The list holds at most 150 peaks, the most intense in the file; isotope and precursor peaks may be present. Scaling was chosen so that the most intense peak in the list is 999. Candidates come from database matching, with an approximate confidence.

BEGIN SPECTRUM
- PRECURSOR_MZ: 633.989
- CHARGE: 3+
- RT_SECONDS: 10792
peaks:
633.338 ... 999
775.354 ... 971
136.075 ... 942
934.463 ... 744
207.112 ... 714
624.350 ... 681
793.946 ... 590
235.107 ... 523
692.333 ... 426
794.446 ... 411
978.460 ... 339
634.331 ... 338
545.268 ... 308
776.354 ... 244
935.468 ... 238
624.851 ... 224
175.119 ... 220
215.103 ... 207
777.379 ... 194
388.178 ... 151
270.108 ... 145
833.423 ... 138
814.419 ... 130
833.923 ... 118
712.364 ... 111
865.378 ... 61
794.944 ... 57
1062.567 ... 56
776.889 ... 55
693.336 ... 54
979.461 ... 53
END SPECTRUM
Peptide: YALEDFVKPYQLEER
Reliability: 90%
Other candidates: none
Mods: none; Formula: C88H130N20O27; Calculated monoisotopic mass: 1898.9414 Da; Bond coverage: 6 of 14; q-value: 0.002; Source protein: Protein-methionine-sulfoxide reductase catalytic subunit MsrP (msrP, Q88DZ2); Protein positions: 132-146; Residues the ladder does not order: Y1-A2, D5-V7, P9-E14
Fragment annotation:
175.119,y1 +R
934.463,y7
1062.567,y8 +K
712.364,y11++ +DFV
776.889,y12++ +E
833.423,y13++ +L
235.107,b2 +YA
207.112,a2
136.075,imm. Y
833.923,y13++ M+1
935.468,y7 M+1

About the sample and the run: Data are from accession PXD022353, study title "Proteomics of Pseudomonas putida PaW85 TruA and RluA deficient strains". The sample comes from Pseudomonas putida KT2440. Conditions of this sample: strain: PaW85 (KT2440 isogenic); material: whole cells; genotype: wild type; medium: M9 glucose + casamino acids; time: mid-log phase. Proteins were digested with trypsin. The instrument used was LTQ Orbitrap XL.